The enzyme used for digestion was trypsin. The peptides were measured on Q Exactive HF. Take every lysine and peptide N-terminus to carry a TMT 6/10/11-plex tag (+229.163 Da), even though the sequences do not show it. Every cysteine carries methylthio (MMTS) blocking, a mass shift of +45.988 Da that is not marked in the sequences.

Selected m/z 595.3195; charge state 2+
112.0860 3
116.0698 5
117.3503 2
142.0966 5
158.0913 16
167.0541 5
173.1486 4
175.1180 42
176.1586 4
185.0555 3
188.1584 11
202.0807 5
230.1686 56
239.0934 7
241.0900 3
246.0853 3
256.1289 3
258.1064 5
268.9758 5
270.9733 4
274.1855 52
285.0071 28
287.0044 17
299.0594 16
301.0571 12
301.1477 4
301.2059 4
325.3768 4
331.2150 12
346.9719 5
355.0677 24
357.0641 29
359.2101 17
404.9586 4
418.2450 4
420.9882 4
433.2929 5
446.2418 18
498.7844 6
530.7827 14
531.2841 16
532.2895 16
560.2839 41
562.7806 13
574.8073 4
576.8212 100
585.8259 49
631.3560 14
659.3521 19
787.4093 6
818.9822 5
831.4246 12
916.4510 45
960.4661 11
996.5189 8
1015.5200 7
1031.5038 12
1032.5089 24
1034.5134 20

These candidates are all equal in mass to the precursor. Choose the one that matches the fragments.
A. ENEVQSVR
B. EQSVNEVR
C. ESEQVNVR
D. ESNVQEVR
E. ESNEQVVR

Candidate D.

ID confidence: high
Identified fragments:
imm R-NH3: 112.0860
y1-NH3: 158.0913
y1: 175.1180
whole tag: 230.1686
y2: 274.1855
internal SNV: 301.1477
a1: 331.2150
b1: 359.2101
a2: 418.2450
b2: 446.2418
y4: 531.2841
a3: 532.2895
b3: 560.2839
a4: 631.3560
b4: 659.3521
b5: 787.4093
y7: 831.4246
b6: 916.4510
b7: 1015.5200